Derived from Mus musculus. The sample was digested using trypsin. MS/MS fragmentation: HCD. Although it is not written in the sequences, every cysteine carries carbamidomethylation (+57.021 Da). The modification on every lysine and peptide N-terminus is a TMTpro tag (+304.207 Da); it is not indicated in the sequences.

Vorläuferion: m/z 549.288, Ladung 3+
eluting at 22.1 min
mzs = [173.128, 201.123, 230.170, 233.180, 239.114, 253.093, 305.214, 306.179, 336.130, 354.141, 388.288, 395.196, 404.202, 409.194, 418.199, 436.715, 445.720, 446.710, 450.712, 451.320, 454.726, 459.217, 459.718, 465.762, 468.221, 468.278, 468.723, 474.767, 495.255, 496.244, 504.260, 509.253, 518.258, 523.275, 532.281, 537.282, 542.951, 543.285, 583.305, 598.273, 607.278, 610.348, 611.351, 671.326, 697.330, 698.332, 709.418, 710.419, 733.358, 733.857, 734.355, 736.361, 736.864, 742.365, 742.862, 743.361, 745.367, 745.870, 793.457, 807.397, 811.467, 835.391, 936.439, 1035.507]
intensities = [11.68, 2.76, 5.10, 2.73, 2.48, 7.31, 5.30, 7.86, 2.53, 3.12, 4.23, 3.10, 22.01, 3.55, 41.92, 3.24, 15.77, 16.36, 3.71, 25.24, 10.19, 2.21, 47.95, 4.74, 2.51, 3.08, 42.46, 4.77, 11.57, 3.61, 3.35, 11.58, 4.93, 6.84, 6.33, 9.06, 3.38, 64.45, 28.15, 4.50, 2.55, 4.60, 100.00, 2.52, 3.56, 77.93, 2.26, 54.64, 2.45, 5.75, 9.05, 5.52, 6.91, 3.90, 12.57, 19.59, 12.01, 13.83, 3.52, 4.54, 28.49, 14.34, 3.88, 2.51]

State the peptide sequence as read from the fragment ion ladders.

The neutral mass is 1644.842 Da for the 3+ precursor at m/z 549.288.

Beginning at water plus a proton (19.018), read the y ions from the C-terminus:
y1 451.320: +432.302 = K(+304.21)
y2 611.351: +160.031 = C(+57.02)
y3 710.419: +99.068 = V
y4 811.467: +101.048 = T
Gap between the last y ion and the whole peptide (MH+): 834.38 = a gap of unknown composition

b ions read from the N-terminal end; the starting point is a proton (1.007):
b1 468.278: +467.271 = Y with the terminal +304.21
b2 583.305: +115.027 = D
b3 698.332: +115.027 = D
b4 835.391: +137.059 = H
b5 936.439: +101.048 = T
b6 1035.507: +99.068 = V
What remains between the final b ion and the whole peptide (MH+, less water)? 592.33 = tentatively C(+57.02) + K(+304.21), order unknown

matched_peptide = YDDHTVCK; calculated_mass = 1644.843 Da.

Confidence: confident, 99%
Peak labels: 173.13 (int. TV-CO), 201.12 (int. TV), 239.11 (int. HT), 253.09 (int. DH), 305.21 (cleaved tag), 306.18 (y2 2+), 336.13 (int. DHT-H2O), 354.14 (int. DHT), 409.19 (b4-H2O 2+), 418.20 (b4 2+), 451.32 (y1), 459.72 (b5-H2O 2+), 465.76 (y5-H2O 2+), 468.28 (b1), 468.72 (b5 2+), 474.77 (y5 2+), 509.25 (b6-H2O 2+), 518.26 (b6 2+), 523.28 (y6-H2O 2+), 532.28 (y6 2+), 543.29 (precursor-H2O 3+), 583.31 (b2), 598.27 (b7 2+), 611.35 (y2), 698.33 (b3), 710.42 (y3), 793.46 (y4-H2O), 807.40 (a4), 811.47 (y4), 835.39 (b4), 936.44 (b5), 1035.51 (b6)